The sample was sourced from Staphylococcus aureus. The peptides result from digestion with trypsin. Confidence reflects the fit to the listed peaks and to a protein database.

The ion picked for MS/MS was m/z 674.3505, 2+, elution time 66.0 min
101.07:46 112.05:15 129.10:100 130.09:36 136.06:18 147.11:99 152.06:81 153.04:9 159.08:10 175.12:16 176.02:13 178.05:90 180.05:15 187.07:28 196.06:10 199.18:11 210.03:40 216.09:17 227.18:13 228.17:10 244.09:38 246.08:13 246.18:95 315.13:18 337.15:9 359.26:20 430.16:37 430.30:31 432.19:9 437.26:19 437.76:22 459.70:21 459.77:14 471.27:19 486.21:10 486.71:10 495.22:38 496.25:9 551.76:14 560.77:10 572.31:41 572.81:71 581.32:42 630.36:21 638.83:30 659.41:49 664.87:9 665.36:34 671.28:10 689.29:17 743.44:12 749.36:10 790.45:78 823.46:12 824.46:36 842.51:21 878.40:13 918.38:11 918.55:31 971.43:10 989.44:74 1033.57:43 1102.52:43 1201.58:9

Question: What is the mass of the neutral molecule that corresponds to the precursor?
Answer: Neutral mass: 1346.686 Da; formula: (m/z − 1.00728) × 2.

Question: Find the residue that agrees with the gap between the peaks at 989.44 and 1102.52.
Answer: The residue mass of leucine or isoleucine (L/I) is 113.08, which matches the gap of 113.08.

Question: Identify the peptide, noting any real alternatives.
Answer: ADQDKMTQALVK (firm)

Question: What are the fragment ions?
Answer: y1 at 147.11 | y2 at 246.18 | y3 at 359.26 | y4 at 430.30 | y6 at 659.41 | y7 at 790.45 | y8 at 918.55 | y8++ at 459.77 | y9 at 1033.57 | y10++ at 581.32 | y11++ at 638.83 | b2 at 187.07 | b3 at 315.13 | b4 at 430.16 | b6 at 689.29 | b8++ at 459.70 | b9 at 989.44 | b9++ at 495.22 | b10 at 1102.52 | b10++ at 551.76 | b11 at 1201.58 | y1-H2O at 129.10 | y1-NH3 at 130.09 | y2-H2O at 228.17 | y10-H2O++ at 572.31 | y10-NH3++ at 572.81 | b6-H2O at 671.28 | b9-H2O at 971.43 | b9-H2O++ at 486.21 | b9-NH3++ at 486.71 | a2 at 159.08 | int(DQ) at 244.09 | int(MTQA) at 432.19 | Imm-Q at 101.07

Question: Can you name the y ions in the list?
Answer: y1, y2, y3, y4, y6, y7, y8, y9, y10 and y11.

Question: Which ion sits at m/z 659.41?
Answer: m/z 659.41 corresponds to y6, i.e. the last 6 residues (TQALVK), charge 1+.

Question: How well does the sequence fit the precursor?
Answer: The expected m/z is 674.3505, making the error 0.0 ppm.

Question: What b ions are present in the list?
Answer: b2, b3, b4, b6, b8, b9, b10 and b11.